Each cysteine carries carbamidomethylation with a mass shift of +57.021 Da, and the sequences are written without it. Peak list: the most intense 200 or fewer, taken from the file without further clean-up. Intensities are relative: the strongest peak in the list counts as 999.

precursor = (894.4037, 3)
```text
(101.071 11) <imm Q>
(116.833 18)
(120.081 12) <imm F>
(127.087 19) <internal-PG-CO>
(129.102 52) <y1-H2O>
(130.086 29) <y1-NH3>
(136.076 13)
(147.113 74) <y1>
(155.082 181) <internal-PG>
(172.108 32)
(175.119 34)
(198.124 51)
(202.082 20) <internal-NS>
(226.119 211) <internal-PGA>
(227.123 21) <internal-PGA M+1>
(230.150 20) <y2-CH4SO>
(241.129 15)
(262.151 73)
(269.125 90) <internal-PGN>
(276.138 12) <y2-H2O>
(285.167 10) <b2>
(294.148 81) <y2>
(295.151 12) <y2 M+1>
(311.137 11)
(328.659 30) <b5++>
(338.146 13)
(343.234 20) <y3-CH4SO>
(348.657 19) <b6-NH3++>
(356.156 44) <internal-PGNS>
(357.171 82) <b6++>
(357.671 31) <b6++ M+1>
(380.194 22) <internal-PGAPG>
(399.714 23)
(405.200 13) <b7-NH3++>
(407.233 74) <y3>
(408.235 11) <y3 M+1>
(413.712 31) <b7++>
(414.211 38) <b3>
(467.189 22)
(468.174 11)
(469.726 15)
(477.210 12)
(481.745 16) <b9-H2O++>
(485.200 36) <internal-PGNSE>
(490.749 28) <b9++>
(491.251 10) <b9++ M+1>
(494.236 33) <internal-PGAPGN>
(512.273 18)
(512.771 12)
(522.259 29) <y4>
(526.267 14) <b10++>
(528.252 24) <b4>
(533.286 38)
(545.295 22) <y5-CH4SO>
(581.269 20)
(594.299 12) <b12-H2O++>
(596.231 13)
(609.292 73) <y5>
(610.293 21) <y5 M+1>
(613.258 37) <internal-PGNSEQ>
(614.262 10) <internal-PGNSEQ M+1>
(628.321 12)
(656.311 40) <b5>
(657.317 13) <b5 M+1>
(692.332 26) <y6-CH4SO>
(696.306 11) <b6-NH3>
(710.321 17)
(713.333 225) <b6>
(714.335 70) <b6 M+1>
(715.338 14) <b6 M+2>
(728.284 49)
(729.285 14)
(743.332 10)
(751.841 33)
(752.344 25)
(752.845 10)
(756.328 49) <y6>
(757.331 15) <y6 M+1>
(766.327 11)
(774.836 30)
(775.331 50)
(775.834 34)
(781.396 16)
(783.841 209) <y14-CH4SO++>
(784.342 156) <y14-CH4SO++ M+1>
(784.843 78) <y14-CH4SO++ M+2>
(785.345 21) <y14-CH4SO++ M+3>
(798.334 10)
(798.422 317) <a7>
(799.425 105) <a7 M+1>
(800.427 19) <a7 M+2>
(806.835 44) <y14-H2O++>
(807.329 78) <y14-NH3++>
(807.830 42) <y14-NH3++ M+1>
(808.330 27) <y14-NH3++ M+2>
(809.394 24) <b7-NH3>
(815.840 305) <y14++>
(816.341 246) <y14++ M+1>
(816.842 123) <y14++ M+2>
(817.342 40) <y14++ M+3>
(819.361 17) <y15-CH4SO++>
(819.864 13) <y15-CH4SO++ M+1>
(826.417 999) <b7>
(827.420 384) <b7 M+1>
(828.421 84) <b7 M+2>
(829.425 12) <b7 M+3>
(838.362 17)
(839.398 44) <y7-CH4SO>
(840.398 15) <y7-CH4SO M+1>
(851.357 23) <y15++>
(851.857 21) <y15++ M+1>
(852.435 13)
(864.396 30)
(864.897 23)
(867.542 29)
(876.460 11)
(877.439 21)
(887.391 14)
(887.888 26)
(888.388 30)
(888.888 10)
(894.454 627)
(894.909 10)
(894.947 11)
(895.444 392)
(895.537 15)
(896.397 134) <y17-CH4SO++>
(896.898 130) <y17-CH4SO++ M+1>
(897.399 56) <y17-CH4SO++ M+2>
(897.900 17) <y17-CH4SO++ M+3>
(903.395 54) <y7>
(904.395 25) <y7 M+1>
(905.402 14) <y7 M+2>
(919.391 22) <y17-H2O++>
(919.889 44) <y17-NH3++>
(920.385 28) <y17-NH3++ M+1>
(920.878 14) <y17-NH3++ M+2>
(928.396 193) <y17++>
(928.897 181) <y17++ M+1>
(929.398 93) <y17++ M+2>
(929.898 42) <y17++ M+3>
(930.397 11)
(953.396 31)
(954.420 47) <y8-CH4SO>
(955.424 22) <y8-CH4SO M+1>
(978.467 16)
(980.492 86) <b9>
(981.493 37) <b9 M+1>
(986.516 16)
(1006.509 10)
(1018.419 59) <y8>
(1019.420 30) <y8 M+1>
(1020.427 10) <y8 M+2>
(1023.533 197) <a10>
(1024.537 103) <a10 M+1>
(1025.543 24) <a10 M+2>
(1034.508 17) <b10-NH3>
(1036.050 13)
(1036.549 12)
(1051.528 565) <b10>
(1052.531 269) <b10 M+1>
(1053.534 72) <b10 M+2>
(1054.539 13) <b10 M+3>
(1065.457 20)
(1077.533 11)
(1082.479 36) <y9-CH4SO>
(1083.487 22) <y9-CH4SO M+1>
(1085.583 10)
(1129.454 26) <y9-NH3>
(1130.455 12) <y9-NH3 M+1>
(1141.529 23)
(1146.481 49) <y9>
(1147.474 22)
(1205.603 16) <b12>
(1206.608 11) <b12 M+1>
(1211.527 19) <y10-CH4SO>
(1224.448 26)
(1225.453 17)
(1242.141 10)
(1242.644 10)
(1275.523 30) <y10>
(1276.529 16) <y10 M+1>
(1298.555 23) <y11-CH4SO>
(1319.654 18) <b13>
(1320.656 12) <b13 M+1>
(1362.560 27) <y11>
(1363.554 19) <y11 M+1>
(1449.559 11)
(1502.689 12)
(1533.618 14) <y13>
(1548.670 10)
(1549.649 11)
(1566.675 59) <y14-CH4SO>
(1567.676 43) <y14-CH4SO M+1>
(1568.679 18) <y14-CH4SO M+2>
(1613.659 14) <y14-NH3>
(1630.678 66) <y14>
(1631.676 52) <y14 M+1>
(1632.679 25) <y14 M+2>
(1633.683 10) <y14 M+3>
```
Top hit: RQENQGLPGAPGNSEQDFM[Oxidation]SDLM[Oxidation]K (99%)
PTMs: oxidation on M19 and oxidation on M23
Precursor error: +1.3 ppm
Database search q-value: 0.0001
From protein: Amyloid beta A4 precursor protein-binding family B member 1-interacting protein (Apbb1ip, Q8R5A3)
Organism: Mus musculus
Residues the ladder does not order: R1-Q2, P8-G9

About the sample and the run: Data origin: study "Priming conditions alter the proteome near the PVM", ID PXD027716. Origin (species): Mus musculus. Sample conditions: strain: T. gondii ME49 expressing GFP and luciferase; material: bone marrow-derived dendritic cells; treatment: Toxoplasma gondii infection; time: 2 h post-infection. Protein digestion was performed with trypsin. MS2 spectra: HCD, acquired on Q Exactive HF.